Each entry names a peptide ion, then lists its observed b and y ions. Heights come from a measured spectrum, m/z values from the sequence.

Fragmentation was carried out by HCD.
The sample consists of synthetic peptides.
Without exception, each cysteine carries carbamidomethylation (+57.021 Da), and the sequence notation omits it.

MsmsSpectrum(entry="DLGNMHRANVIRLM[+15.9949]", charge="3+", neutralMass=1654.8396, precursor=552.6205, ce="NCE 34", ms2=[(166.053, 6, "y1"), (229.118, 22, "b2"), (279.137, 1, "y2"), (286.140, 5, "b3"), (400.183, 3, "b4"), (412.695, 2, "b7++"), (448.214, 2, "b8++"), (494.790, 12, "y8++"), (505.235, 3, "b9++"), (548.323, 5, "y4"), (563.319, 27, "y9++"), (611.311, 1, "b11++"), (628.839, 19, "y10++"), (685.861, 15, "y11++"), (689.362, 1, "b12++"), (714.372, 100, "y12++"), (761.434, 2, "y6"), (832.471, 3, "y7")])

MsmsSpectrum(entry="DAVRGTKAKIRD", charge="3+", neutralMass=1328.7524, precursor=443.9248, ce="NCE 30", ms2=[(134.045, 5, "y1"), (187.071, 25, "b2"), (266.166, 18, "y4++"), (286.140, 5, "b3"), (290.146, 12, "y2"), (301.685, 58, "y5++"), (365.732, 15, "y6++"), (400.225, 47, "b8++"), (403.230, 80, "y3"), (442.241, 8, "b4"), (444.767, 10, "y8++"), (464.272, 30, "b9++"), (499.262, 5, "b5"), (520.814, 5, "b10++"), (522.817, 8, "y9++"), (531.325, 75, "y4"), (572.352, 45, "y10++"), (600.310, 35, "b6"), (602.362, 100, "y5"), (607.870, 15, "y11++"), (728.405, 45, "b7"), (730.457, 10, "y6"), (799.442, 15, "b8")])

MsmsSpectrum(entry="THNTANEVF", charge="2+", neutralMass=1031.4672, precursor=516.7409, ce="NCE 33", ms2=[(166.086, 70, "y1"), (239.114, 18, "b2"), (263.124, 2, "b5++"), (265.155, 9, "y2"), (320.146, 3, "b6++"), (353.157, 12, "b3"), (384.667, 12, "b7++"), (454.204, 15, "b4"), (508.240, 2, "y4"), (525.242, 24, "b5"), (639.284, 37, "b6"), (768.327, 100, "b7"), (867.396, 16, "b8")])

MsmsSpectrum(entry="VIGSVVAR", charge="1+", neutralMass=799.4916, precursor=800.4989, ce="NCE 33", ms2=[(175.119, 100, "y1"), (213.160, 11, "b2"), (246.156, 16, "y2"), (270.181, 9, "b3"), (345.224, 10, "y3"), (357.213, 37, "b4"), (456.282, 42, "b5"), (555.350, 14, "b6"), (588.346, 12, "y6")])

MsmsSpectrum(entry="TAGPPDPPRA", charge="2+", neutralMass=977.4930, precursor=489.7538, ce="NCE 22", ms2=[(173.092, 19, "b2"), (230.114, 7, "b3"), (326.674, 7, "y6++"), (327.166, 7, "b4"), (375.201, 94, "y7++"), (403.711, 100, "y8++"), (439.230, 5, "y9++"), (440.262, 41, "y4"), (539.246, 14, "b6"), (555.289, 5, "y5"), (652.341, 48, "y6"), (749.394, 10, "y7"), (806.416, 35, "y8")])

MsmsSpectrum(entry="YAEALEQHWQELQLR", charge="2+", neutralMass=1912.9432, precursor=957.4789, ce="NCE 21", ms2=[(175.119, 35, "y1"), (288.203, 30, "y2"), (416.262, 40, "y3"), (529.346, 34, "y4"), (658.388, 41, "y5"), (677.314, 26, "b6"), (775.907, 100, "y12++"), (786.447, 44, "y6"), (805.373, 34, "b7"), (840.429, 36, "y13++"), (942.432, 66, "b8"), (972.526, 91, "y7"), (1109.585, 62, "y8"), (1128.511, 29, "b9"), (1237.644, 64, "y9"), (1366.686, 30, "y10"), (1385.612, 31, "b11"), (1739.839, 49, "b14")])

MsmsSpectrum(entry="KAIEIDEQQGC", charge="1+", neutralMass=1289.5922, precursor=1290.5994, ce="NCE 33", ms2=[(179.048, 12, "y1"), (200.139, 8, "b2"), (236.070, 16, "y2"), (313.223, 31, "b3"), (364.129, 23, "y3"), (442.266, 54, "b4"), (492.187, 11, "y4"), (555.350, 81, "b5"), (621.230, 4, "y5"), (670.377, 100, "b6"), (736.257, 4, "y6"), (799.420, 55, "b7"), (849.341, 8, "y7"), (927.478, 61, "b8"), (978.383, 4, "y8"), (1055.537, 40, "b9"), (1112.558, 14, "b10")])

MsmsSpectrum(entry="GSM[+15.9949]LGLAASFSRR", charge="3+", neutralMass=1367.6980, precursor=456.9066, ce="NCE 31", ms2=[(145.061, 5, "b2"), (175.119, 11, "y1"), (292.096, 10, "b3"), (362.198, 5, "y6++"), (397.717, 12, "y7++"), (454.259, 11, "y8++"), (482.770, 100, "y9++"), (539.312, 75, "y10++"), (612.830, 14, "y11++"), (652.353, 3, "y5"), (723.390, 2, "y6"), (794.427, 2, "y7")])

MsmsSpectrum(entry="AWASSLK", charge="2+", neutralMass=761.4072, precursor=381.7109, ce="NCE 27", ms2=[(147.113, 7, "y1"), (258.124, 24, "b2"), (260.197, 6, "y2"), (346.192, 4, "y6++"), (347.229, 6, "y3"), (434.261, 13, "y4"), (505.298, 100, "y5"), (691.377, 12, "y6")])

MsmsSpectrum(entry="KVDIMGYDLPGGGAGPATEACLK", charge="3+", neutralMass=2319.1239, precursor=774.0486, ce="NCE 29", ms2=[(147.113, 9, "y1"), (260.197, 7, "y2"), (343.198, 3, "b3"), (420.228, 8, "y3"), (445.226, 35, "y8++"), (456.282, 7, "b4"), (461.721, 3, "b8++"), (473.737, 16, "y9++"), (491.265, 14, "y4"), (509.255, 3, "y10++"), (518.263, 2, "b9++"), (566.277, 2, "y12++"), (566.789, 3, "b10++"), (587.322, 11, "b5"), (594.788, 2, "y13++"), (595.300, 3, "b11++"), (620.307, 13, "y5"), (623.810, 2, "b12++"), (643.314, 100, "y14++"), (652.321, 6, "b13++"), (687.840, 2, "b14++"), (699.856, 5, "y15++"), (716.350, 4, "b15++"), (721.355, 27, "y6"), (764.877, 5, "b16++"), (792.392, 18, "y7"), (800.395, 2, "b17++"), (807.407, 9, "b7"), (889.445, 54, "y8"), (922.434, 34, "b8"), (946.466, 51, "y9"), (1017.503, 17, "y10"), (1035.518, 61, "b9"), (1074.525, 8, "y11"), (1131.546, 10, "y12"), (1132.571, 4, "b10"), (1188.568, 20, "y13"), (1189.592, 12, "b11"), (1246.614, 2, "b12"), (1285.620, 20, "y14"), (1303.635, 8, "b13"), (1374.672, 8, "b14"), (1431.694, 8, "b15")])

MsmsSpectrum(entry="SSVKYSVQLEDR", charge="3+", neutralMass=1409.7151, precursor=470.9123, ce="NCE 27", ms2=[(175.071, 17, "b2"), (175.119, 17, "y1"), (266.640, 6, "y4++"), (290.146, 26, "y2"), (326.669, 3, "b6++"), (330.669, 5, "y5++"), (376.203, 2, "b7++"), (380.203, 1, "y6++"), (402.235, 2, "b4"), (419.188, 54, "y3"), (440.232, 3, "b8++"), (532.273, 100, "y4"), (561.295, 4, "b10++"), (565.298, 8, "b5"), (569.299, 16, "y9++"), (618.833, 15, "y10++"), (652.330, 52, "b6"), (660.331, 59, "y5"), (662.349, 6, "y11++"), (751.398, 25, "b7"), (759.400, 3, "y6"), (846.432, 7, "y7"), (879.457, 8, "b8"), (1009.495, 12, "y8")])

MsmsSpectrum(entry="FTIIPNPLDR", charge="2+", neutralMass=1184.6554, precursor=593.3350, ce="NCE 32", ms2=[(175.119, 10, "y1"), (249.123, 15, "b2"), (356.193, 9, "y6++"), (362.207, 9, "b3"), (412.735, 2, "y7++"), (475.292, 1, "b4"), (500.283, 6, "y4"), (614.326, 2, "y5"), (711.378, 100, "y6"), (824.462, 18, "y7"), (937.547, 15, "y8"), (1038.594, 2, "y9")])

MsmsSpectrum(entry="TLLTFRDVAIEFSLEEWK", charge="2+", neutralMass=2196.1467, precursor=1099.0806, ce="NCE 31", ms2=[(147.113, 26, "y1"), (215.139, 30, "b2"), (333.192, 100, "y2"), (462.235, 25, "y3"), (591.277, 30, "y4"), (630.353, 24, "b11++"), (703.888, 8, "b12++"), (704.361, 8, "y5"), (791.393, 8, "y6"), (847.467, 12, "b7"), (938.462, 10, "y7"), (1017.573, 20, "b9"), (1067.504, 28, "y8"), (1130.657, 55, "b10"), (1259.699, 57, "b11"), (1406.768, 20, "b12"), (1606.884, 10, "b14"), (1735.927, 32, "b15"), (1864.969, 21, "b16")])